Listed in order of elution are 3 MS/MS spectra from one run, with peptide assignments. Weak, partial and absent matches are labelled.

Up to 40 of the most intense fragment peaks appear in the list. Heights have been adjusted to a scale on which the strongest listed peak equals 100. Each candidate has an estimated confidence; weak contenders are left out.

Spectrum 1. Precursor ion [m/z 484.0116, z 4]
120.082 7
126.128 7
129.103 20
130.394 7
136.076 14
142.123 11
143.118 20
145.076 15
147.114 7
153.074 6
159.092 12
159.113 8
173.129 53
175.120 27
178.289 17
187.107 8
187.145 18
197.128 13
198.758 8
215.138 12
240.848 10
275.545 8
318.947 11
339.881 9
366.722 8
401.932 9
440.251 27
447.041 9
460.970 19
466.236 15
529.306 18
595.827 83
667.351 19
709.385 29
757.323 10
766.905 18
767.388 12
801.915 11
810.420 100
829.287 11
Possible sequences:
* ITVSDNLPVDRH[Carbamidomethyl]PEKR (likely, 70%)
Marked peaks:
159.113 → internal VS-CO
175.120 → y1
187.107 → internal VS
187.145 → a2
197.128 → b2-H2O
215.138 → b2
440.251 → y6^2+
529.306 → y4
595.827 → y9^2+
709.385 → y11^2+
766.905 → y12^2+
801.915 → y13-NH3^2+
810.420 → y13^2+

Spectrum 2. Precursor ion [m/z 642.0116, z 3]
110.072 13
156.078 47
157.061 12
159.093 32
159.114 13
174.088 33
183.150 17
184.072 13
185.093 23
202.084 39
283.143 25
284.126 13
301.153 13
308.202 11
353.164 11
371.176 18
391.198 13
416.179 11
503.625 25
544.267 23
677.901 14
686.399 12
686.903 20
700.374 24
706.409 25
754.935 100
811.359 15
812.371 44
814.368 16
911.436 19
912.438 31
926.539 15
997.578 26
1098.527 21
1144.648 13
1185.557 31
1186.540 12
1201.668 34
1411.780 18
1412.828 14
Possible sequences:
* NSVDPPIGFALIRPPGHH (confident, 99%)
Theoretical neutral mass: 1923.0115 Da | Share of listed intensity explained: 53% | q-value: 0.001
Marked peaks:
110.072 → immonium H
156.078 → y1
174.088 → a2
184.072 → b2-H2O
202.084 → b2
283.143 → b3-H2O
284.126 → b3-NH3
301.153 → b3
308.202 → internal PPI
416.179 → b4
544.267 → y5
700.374 → y6
706.409 → y13^2+
754.935 → y14^2+
926.539 → y8
997.578 → y9
1144.648 → y10
1201.668 → y11

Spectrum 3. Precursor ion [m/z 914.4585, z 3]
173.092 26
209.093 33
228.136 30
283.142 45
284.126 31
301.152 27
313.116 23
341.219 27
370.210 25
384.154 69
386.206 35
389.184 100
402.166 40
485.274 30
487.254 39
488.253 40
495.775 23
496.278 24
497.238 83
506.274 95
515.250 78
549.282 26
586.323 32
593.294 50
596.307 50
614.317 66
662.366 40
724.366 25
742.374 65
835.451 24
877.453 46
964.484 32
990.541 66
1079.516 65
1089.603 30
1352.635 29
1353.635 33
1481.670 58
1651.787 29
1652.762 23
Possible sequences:
* SPNHLISGALVAVEC[Carbamidomethyl]IDENSKPSFR with an M+1 precursor (probable, 90%)
Theoretical neutral mass: 2739.3650 Da | Share of listed intensity explained: 40% | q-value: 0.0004
Marked peaks:
341.219 → internal GALV
487.254 → b10-NH3^2+
495.775 → b10^2+
496.278 → b10^2+ isotope
506.274 → y4
549.282 → b5
662.366 → b6
835.451 → y7
877.453 → b9
964.484 → y8
990.541 → b10
1079.516 → y9
1089.603 → b11
1352.635 → y11
1353.635 → y11 isotope
1481.670 → y12
1651.787 → y14

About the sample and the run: Taxonomy: Arabidopsis thaliana. The study asks how blue light intensity reaches the Arabidopsis circadian clock, showing that CRY2 binds the clock protein PRR9 and limits its phosphorylation. Immunoprecipitation-mass spectrometry of PRR9-GFP from blue-light-exposed transgenic seedlings, in biological replicates, was used to map in vivo PRR9 phosphorylation sites. The sample: genotype: PRR9:PRR9-GFP transgenic; material: seedlings; treatment: blue light 40 µmol m-2 s-1; time: 5 h blue light from ZT0 (ZT5); medium: MS medium with 3% sucrose; extract: GFP-Trap immunoprecipitation of PRR9-GFP, on-bead trypsin digest. The protease used was trypsin. Instrument and fragmentation method: Orbitrap Fusion Lumos, HCD.